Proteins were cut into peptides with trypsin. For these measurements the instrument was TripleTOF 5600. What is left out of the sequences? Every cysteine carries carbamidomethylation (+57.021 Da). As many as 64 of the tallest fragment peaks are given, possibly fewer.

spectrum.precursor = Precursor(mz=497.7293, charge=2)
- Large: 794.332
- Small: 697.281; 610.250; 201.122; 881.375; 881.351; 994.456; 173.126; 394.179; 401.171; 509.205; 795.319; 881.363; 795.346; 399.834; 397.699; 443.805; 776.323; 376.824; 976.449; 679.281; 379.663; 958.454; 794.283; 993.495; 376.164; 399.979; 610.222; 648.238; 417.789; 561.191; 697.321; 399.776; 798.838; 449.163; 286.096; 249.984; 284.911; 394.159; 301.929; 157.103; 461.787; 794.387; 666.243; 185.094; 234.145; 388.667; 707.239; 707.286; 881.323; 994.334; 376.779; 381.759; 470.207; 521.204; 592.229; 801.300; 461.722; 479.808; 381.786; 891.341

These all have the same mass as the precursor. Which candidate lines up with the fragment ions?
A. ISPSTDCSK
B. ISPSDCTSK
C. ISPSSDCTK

The answer is A. Matches (b and y ions) = 8 for A, 6 for B and 5 for C.

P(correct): 99%
Interpreted peaks: {"y(7)": 794.332, "y(6)": 697.281, "y(5)": 610.250, "b(2)": 201.122, "precursor": 994.456, "a(2)": 173.126, "y(3)": 394.179, "y(4)": 509.205, "y(8)": 881.363, "y(7)-H2O": 776.323, "y(6)-H2O": 679.281, "y(3)-H2O": 376.164, "internal SP": 185.094, "y(2)": 234.145, "y(7)-H2O++": 388.667, "y(5)-H2O": 592.229}